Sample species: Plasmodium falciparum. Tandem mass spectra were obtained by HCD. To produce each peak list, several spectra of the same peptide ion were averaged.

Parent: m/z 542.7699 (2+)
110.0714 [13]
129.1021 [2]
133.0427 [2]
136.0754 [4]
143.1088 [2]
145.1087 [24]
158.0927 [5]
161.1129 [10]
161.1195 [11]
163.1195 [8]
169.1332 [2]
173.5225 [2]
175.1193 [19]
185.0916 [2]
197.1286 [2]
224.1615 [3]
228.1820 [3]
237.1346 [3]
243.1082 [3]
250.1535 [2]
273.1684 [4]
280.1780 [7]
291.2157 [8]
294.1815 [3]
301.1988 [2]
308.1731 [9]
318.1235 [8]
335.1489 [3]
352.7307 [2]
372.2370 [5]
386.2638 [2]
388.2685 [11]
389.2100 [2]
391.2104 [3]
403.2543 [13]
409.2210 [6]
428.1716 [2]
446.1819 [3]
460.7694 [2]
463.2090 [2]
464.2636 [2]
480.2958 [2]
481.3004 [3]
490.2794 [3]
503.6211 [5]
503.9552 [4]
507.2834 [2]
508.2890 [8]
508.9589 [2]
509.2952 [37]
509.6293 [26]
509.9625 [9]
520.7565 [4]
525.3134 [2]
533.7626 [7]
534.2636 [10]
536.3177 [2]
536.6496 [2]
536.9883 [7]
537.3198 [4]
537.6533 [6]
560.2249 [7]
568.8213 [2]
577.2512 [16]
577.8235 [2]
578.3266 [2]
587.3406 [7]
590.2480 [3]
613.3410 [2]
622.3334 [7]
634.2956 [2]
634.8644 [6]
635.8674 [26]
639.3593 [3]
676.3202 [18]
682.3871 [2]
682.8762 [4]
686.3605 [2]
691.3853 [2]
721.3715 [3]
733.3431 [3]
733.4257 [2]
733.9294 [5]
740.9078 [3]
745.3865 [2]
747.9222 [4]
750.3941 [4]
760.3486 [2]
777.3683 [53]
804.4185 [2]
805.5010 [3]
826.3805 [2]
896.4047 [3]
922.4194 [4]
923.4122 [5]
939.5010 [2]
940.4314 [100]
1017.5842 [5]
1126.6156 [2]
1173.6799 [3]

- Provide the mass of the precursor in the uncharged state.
  1083.525 Da; that is (m/z − 1.00728) times 2.

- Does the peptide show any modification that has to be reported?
  Yes - an iTRAQ 4-plex tag on the N-terminus and carbamidomethylation on C6.

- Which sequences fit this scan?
  * [+144.1021]-YTVNQC[+57.0215]R, 99%

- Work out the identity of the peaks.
  - imm C(cam), 133.0427
- imm Y, 136.0754
- cleaved tag, 145.1087
- y1-NH3, 158.0927
- y1, 175.1193
- a1, 280.1780
- b1, 308.1731
- y2-NH3, 318.1235
- y2, 335.1489
- b2-H2O, 391.2104
- b2, 409.2210
- y3-NH3, 446.1819
- y3, 463.2090
- a3, 480.2958
- b3-H2O, 490.2794
- b3, 508.2890
- precursor-H2O²⁺, 533.7626
- y4-NH3, 560.2249
- y4, 577.2512
- b4, 622.3334
- y5, 676.3202
- b5, 750.3941
- y6-NH3, 760.3486
- y6, 777.3683

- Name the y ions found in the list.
  y1, y2, y3, y4, y5 and y6.

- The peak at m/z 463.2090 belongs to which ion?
  The peak at m/z 463.2090 belongs to y3, i.e. the last 3 residues (QCR), charge 1+.

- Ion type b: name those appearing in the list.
  b1, b2, b3, b4 and b5.